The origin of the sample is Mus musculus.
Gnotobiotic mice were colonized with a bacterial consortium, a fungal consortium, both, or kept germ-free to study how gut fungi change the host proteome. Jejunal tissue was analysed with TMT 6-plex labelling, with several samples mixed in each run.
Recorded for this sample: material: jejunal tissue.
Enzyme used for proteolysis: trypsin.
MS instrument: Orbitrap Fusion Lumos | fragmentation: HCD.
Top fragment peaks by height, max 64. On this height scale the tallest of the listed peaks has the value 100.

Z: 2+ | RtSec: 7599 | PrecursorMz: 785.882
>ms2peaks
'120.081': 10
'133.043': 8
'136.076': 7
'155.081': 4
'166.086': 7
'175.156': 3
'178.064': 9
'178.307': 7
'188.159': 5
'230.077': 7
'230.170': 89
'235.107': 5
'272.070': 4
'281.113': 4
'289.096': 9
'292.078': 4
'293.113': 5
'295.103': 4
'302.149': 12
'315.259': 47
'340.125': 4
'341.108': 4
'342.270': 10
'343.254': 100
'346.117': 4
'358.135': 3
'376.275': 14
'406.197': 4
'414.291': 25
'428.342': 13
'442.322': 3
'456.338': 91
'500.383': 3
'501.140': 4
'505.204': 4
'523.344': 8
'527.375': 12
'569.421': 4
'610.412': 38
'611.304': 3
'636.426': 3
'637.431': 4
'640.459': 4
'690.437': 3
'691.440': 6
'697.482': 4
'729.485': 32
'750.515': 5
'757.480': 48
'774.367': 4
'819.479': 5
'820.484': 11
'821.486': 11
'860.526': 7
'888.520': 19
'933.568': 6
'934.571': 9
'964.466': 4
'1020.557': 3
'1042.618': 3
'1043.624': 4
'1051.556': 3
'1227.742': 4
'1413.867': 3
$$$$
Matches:
1. (tmt)-IIPGFMC(cam)QGGDF | almost certain, 99%
Mods: a TMT 6/10/11-plex tag on the N-terminus and carbamidomethylation on C7; Elemental formula: C68[13C]4H108N15[15N]O19S2; Monoisotopic mass: 1569.7523 Da; Share of listed intensity explained: 70%; Cleavages seen: 7 of 11; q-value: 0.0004; Source protein: Peptidyl-prolyl cis-trans isomerase A (Ppia, P17742); Location: 56-67; Protein's organism: Mus musculus; Neutral mass: 1569.749 Da; Order taken from the database: P3-G4, C7-G10
Ion assignments: y1 (166.09), y2 (281.11), b1 (343.25), b2 (456.34), b4 (610.41), b5 (757.48), b6 (888.52), y5-H2O (505.20), a1 (315.26), a2 (428.34), a5 (729.49), a6 (860.53), internal-PG (155.08), internal-GGD (230.08), internal-C(cam)Q (289.10), internal-MC(cam) (292.08), internal-PGF (302.15), internal-C(cam)QG (346.12), internal-QGGD (358.14), imm(F) (120.08), imm(C(cam)) (133.04), whole tag (230.17)